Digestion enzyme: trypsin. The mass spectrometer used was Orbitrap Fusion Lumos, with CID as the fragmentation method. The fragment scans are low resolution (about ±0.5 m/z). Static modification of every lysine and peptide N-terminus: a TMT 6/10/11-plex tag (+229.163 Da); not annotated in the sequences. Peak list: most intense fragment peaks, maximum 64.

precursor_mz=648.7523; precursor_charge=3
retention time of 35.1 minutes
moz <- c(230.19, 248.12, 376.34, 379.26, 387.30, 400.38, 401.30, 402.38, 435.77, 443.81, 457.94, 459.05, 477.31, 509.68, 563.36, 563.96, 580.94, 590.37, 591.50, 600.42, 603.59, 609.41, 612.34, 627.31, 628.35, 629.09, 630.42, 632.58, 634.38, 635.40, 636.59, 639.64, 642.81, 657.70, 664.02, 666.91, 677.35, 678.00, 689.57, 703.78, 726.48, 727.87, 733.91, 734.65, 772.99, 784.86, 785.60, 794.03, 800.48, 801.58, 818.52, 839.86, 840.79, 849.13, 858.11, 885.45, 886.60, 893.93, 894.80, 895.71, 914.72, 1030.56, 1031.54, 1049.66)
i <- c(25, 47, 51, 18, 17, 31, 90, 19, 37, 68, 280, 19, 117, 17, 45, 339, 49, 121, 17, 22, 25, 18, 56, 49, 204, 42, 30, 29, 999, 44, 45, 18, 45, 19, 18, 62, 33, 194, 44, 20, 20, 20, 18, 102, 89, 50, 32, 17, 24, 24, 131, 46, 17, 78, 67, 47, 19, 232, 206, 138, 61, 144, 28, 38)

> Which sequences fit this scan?
#1 LKTLPDEVLTK [99%]

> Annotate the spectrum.
376.34: y1
477.31: y2
590.37: y3
689.57: y4
818.52: y5
1030.56: y7
914.72: b4
457.94: b4²⁺
563.96: b6²⁺
628.35: b7²⁺
678.00: b8²⁺
734.65: b9²⁺
800.48: y5-H2O
401.30: b3²⁺ or y5-NH3²⁺
591.50: y3+i
1031.54: y7+i

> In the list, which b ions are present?
b4, b6, b7, b8 and b9.

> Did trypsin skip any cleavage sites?
1 missed: after K2.

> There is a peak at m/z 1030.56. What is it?
m/z 1030.56, ion y7, the last 7 residues (PDEVLTK), charge 1+.